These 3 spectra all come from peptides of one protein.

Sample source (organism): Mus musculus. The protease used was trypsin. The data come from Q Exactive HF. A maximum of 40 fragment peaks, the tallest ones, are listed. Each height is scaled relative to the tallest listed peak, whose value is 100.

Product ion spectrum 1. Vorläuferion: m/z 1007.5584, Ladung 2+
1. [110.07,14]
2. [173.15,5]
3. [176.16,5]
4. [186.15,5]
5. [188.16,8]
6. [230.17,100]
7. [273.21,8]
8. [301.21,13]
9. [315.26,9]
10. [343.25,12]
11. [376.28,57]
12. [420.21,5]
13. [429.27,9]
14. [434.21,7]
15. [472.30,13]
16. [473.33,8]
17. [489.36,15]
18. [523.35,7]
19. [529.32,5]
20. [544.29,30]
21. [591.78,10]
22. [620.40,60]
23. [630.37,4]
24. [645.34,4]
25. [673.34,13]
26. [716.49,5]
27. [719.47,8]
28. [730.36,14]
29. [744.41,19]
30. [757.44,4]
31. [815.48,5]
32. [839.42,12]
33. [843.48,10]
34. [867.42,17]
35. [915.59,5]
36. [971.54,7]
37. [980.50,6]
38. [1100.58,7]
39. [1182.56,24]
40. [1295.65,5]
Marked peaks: 110.07 -> immonium H; 230.17 -> tag ion; 273.21 -> a1; 301.21 -> b1; 376.28 -> y1; 429.27 -> b2; 523.35 -> y2; 544.29 -> b3; 591.78 -> b9(2+); 620.40 -> y3; 645.34 -> a4; 673.34 -> b4; 719.47 -> y4; 730.36 -> b5; 839.42 -> a6; 867.42 -> b6; 980.50 -> b7; 1182.56 -> b9; 1295.65 -> b10
Top candidate: [+229.1629]-AQDEGHLSDIVPFK[+229.1629] (99%)

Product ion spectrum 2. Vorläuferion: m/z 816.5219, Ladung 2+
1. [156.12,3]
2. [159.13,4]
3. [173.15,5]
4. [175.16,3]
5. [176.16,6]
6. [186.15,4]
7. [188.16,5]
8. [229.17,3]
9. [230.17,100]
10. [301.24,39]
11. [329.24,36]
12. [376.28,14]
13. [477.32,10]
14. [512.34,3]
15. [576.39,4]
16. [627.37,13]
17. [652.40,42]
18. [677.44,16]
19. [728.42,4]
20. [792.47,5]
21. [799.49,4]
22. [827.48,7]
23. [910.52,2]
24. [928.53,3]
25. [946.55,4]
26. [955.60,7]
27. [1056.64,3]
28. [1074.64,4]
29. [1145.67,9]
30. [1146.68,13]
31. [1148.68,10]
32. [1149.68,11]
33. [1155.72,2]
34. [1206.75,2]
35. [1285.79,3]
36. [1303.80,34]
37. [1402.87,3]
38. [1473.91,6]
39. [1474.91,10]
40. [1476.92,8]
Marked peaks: 230.17 -> tag ion; 301.24 -> a1; 329.24 -> b1; 376.28 -> y1; 477.32 -> y2; 512.34 -> internal PGK[+229.1629]; 576.39 -> y3; 627.37 -> internal PGK[+229.1629]D; 652.40 -> y8(2+); 677.44 -> y4; 728.42 -> internal PGK[+229.1629]DT; 792.47 -> y5; 827.48 -> internal PGK[+229.1629]DTV; 955.60 -> b5; 1056.64 -> b6; 1155.72 -> b7; 1206.75 -> y7; 1285.79 -> y8-H2O; 1303.80 -> y8
Top candidate: [+229.1629]-VPGK[+229.1629]DTVTK[+229.1629] (99%)

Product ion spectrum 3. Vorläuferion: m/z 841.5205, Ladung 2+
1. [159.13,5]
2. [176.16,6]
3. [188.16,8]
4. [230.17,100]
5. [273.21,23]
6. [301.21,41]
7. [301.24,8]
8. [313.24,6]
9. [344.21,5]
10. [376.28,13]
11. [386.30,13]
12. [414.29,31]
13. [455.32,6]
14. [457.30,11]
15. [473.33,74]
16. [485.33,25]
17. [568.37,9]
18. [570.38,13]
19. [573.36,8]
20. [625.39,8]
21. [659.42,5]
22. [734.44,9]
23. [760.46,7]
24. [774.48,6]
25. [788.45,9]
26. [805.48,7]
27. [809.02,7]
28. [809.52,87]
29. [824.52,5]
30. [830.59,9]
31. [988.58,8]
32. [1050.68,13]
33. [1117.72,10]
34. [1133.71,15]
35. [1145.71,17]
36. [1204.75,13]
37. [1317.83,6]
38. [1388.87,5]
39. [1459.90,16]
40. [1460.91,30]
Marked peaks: 230.17 -> tag ion; 273.21 -> a1; 301.21 -> b1; 376.28 -> y1; 386.30 -> a2; 414.29 -> b2; 455.32 -> y2-H2O; 473.33 -> y2; 485.33 -> b3; 568.37 -> b4-CH4SO; 625.39 -> b5-CH4SO; 788.45 -> b6-CH4SO; 809.52 -> p-CH4SO(2+); 830.59 -> y3; 1050.68 -> y5; 1133.71 -> y6-CH4SO; 1145.71 -> b7-CH4SO; 1204.75 -> y7-CH4SO; 1317.83 -> y8-CH4SO
Top candidate: [+229.1629]-ALAM[+15.9949]GYK[+229.1629]PK[+229.1629] (99%)

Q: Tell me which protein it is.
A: Trifunctional enzyme subunit beta, mitochondrial (Hadhb, Q99JY0).

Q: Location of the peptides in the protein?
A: AQDEGHLSDIVPFK (256-269), VPGKDTVTK (270-278), ALAMGYKPK (327-335).

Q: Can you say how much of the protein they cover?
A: Sequence coverage: 32/475 residues, 7%.